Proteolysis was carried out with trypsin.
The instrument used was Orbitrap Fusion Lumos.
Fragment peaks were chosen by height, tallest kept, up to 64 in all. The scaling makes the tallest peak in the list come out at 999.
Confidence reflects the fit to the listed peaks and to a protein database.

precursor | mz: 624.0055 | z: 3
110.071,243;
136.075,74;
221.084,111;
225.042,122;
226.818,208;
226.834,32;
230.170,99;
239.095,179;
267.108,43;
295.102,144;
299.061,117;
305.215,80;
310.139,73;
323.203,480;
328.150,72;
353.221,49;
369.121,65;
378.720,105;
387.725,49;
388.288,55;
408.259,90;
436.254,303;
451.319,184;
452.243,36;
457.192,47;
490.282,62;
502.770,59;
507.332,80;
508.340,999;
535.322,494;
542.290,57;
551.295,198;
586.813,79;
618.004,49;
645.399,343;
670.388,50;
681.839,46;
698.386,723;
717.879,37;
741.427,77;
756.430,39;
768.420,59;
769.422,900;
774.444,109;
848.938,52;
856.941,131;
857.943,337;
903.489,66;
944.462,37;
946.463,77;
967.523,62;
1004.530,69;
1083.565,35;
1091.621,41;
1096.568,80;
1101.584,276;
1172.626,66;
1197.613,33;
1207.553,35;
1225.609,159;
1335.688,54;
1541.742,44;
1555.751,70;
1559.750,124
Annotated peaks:
451.32  y1 +K(tmtpro)
508.34  y2 +G
645.40  y3 +H
323.20  y3++
774.44  y4 +E
387.73  y4++
903.49  y5 +Q(deam)
452.24  y5++
1004.53  y6 +T
502.77  y6++
1101.58  y7 +P
551.30  y7++
1172.63  y8 +A
586.81  y8++
1335.69  y9 +Y
717.88  y10++ +V
436.25  b1 +(tmtpro)-M
535.32  b2 +V
698.39  b3 +Y
769.42  b4 +A
967.52  b6 +PT
1096.57  b7 +Q(deam)
1225.61  b8 +E
681.84  b9++ +H
756.43  y4-H2O
378.72  y4-H2O++
1083.57  y7-H2O
542.29  y7-H2O++
408.26  a1
507.33  a2
670.39  a3
741.43  a4
1197.61  a8
618.00  p-H2O+++
267.11  EH internal
310.14  PTQ(deam)-H2O internal
328.15  PTQ(deam) internal
457.19  PTQ(deam)E internal
110.07  H immonium
136.08  Y immonium
305.22  whole tag
Potential peptides:
1) (tmtpro)-MVYAPTQ(deam)EHGK(tmtpro) [99%]
Mods: a TMTpro tag on the N-terminus, deamidation on Q7 and a TMTpro tag on K11 | Formula: C71[13C]14H134N16[15N]4O24S | Mass error: -0.3 ppm | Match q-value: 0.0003